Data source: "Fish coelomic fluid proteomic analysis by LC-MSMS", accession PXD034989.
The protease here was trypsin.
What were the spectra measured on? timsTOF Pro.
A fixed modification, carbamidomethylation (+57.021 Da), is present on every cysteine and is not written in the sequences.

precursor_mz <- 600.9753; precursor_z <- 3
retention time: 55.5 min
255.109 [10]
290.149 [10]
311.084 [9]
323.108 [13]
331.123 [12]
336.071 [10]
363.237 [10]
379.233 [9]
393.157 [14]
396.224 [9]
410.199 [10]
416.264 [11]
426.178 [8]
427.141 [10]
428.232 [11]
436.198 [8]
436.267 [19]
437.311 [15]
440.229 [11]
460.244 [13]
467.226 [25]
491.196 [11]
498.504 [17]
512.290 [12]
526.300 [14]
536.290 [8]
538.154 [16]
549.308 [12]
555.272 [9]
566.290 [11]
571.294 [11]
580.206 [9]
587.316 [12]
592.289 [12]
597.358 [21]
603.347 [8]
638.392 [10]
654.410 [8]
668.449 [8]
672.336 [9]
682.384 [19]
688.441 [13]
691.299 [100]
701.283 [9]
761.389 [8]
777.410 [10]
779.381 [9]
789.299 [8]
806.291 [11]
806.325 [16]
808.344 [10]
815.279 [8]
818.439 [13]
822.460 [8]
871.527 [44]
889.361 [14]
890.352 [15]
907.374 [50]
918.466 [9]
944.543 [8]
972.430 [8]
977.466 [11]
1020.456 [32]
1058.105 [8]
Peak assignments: 331.123 (int(SQD)); 566.290 (b6-NH3); 682.384 (b7); 691.299 (y6); 789.299 (y7-NH3); 806.325 (y7); 889.361 (y8-H2O); 890.352 (y8-NH3); 907.374 (y8); 1020.456 (y9)
Sequence: GVQQVAVVITDGESQDR, probability 90%
Elemental formula: C74H125N23O29 | Theoretical neutral mass: 1799.9014 Da | Mass error: +1.5 ppm | Explained intensity: 31% | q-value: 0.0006 | Observed mass: 1799.904 Da | Order not shown by the fragments: G1-V7, G12-R17